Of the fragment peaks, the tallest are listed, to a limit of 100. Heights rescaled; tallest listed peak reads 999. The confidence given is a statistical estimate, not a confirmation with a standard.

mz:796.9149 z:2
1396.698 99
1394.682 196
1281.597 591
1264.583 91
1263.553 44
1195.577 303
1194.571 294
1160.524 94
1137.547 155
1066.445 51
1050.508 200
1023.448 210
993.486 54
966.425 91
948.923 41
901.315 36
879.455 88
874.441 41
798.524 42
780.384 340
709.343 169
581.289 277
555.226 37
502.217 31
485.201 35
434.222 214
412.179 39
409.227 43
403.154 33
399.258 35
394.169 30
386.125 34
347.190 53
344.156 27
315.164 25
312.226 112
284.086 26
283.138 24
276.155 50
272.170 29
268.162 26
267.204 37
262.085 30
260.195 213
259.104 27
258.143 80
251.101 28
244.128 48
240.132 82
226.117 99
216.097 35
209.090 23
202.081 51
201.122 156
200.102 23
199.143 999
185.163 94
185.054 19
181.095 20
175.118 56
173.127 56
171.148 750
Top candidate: VVISGSGNVAQYAAEK
Confidence: high, 99%
Other possibilities: none
PTMs: none
Monoisotopic mass: 1591.8206 Da
Precursor error: -3.3 ppm
Share of listed intensity explained: 70%
Bond coverage: 12 of 15
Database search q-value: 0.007
Peptide ends: one end was not made by the enzyme
Assigned peaks: 199.143 = b2, 171.148 = a2, 1281.597 = y13, 780.384 = y7, 1195.577 = y12 13C, 1194.571 = y12, 581.289 = y5, 1050.508 = y10, 1394.682 = y14, 709.343 = y6, 201.122 = IS internal, 1137.547 = y11, 312.226 = b3, 1264.583 = y13-NH3, 879.455 = y8, 258.143 = y2-H2O, 173.127 = IS-CO internal, 993.486 = y9, 347.190 = y3, 202.081 = GSG internal, 276.155 = y2, 399.258 = b4, 259.104 = SGN internal, 200.102 = AQ internal

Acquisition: Digestion was done with trypsin. Spectra from Q Exactive.